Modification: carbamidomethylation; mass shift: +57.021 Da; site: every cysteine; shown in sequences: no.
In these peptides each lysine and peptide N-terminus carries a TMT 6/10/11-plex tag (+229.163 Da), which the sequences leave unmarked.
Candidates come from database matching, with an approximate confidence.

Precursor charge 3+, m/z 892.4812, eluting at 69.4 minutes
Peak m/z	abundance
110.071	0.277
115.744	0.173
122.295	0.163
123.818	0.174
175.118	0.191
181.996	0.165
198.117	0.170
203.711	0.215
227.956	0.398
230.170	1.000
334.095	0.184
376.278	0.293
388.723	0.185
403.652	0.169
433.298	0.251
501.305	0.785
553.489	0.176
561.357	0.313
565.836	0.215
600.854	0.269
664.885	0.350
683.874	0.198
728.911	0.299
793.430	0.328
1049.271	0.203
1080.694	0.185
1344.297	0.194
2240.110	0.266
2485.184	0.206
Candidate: ADKLDQAQQEVDEWQGK (firm)
Modifications: only the fixed ones
Formula: C108[13C]12H190N27[15N]3O38
Mass error: +1.7 ppm
Share of listed intensity explained: 49%
Bonds covered: 8 of 16
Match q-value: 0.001
Protein: RE32163p (Snx1, Q8MS29)
Position in protein: 379-395
Observed mass: 2674.422 Da
Assigned peaks:
m/z 230.170: intact tag
m/z 376.278: y1
m/z 433.298: y2
m/z 501.305: b5(2+)
m/z 561.357: y3
m/z 600.854: b7(2+)
m/z 664.885: b8(2+)
m/z 728.911: b9(2+)
m/z 793.430: b10(2+)

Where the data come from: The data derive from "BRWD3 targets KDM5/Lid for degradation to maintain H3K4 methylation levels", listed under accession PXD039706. Taxon: Drosophila melanogaster. Sample conditions: material: embryos; time: 18-24 h after egg laying; extract: anti-HA immunoprecipitation; mixed conditions: BRWD3-HA IP and Oregon-R control IP, 3 replicates each. Proteins were digested with trypsin. For these measurements the instrument was Orbitrap Fusion and fragmentation was done by HCD.